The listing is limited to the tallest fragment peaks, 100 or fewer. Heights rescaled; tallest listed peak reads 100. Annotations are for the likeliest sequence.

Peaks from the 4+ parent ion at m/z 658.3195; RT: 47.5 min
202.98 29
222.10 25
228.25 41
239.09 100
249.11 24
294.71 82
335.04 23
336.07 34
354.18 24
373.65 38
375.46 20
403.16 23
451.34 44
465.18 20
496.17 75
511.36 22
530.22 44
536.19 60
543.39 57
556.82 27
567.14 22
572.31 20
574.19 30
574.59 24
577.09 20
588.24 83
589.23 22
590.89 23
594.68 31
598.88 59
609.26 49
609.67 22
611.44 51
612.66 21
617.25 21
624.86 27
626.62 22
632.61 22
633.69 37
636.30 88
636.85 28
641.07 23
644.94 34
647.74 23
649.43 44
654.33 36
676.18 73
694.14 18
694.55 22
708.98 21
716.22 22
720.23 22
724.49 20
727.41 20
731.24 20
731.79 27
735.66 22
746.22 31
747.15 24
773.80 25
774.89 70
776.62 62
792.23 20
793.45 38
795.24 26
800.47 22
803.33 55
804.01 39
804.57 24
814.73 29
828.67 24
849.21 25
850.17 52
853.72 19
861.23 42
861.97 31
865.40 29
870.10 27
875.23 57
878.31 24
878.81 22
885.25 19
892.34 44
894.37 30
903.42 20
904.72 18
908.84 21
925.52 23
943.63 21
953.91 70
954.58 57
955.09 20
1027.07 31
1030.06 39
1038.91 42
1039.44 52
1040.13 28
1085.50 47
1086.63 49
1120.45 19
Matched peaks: 496.17 [y4], 609.26 [y5 +L], 746.22 [y6 +H], 875.23 [y7 +E], 1085.50 [y9 +PI], 543.39 [y9^2], 774.89 [y13^2], 803.33 [y14^2 +G], 861.23 [y15^2 +D], 925.52 [y16^2 +E], 953.91 [y17^2 +G], 1039.44 [y19^2 +GL], 239.09 [b2 +TH], 641.07 [b13^2], 773.80 [b15^2 +HQ], 878.31 [b17^2 +PI], 336.07 [b3-18], 892.34 [b9-18], 536.19 [b5-18 or y14^3]
Ranked matches:
  THDSIGLGEDGPTHQPIEHLSSFR: very strong
PTMs: none
Chemical formula: C113H172N34O39
Calculated mass: 2629.2521 Da
Precursor mass error: -1.2 ppm
Explained intensity: 27%
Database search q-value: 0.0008
Termini: one end was not made by the enzyme

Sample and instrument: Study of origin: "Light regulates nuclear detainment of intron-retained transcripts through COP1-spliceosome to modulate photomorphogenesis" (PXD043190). The sample under study is from Arabidopsis thaliana. Sample details: genotype: DCS5 overexpression (YFP tag); treatment: immunoprecipitation bait DCS5 (YFP tag). The digest was prepared with trypsin. Fragment spectra were generated by HCD and measured on Orbitrap Fusion. The fragment scans are low resolution (about ±0.5 m/z).